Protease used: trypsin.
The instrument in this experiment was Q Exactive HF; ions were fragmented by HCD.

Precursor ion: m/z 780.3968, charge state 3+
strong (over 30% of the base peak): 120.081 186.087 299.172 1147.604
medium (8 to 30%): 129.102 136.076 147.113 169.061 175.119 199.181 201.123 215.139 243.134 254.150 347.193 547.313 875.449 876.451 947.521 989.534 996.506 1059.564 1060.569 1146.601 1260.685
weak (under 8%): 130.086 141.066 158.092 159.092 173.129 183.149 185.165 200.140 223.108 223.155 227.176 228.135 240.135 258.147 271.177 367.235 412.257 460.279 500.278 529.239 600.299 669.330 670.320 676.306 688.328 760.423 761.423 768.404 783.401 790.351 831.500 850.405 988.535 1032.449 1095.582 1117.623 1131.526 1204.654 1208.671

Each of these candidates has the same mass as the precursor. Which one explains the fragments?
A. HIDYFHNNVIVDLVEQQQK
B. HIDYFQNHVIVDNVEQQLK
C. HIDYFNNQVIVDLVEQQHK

C fits best.

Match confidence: 0.99
Fragment assignments:
  120.081 immonium F
  129.102 y1-H2O+
  130.086 y1-NH3+
  136.076 immonium Y
  147.113 y1+
  223.155 a2+
  529.239 b4+
  669.330 y5+
  676.306 b5+
  768.404 y6+
  790.351 b6+
  996.506 y8+
  1032.449 b8+
  1095.582 y9+
  1131.526 b9+
  1208.671 y10+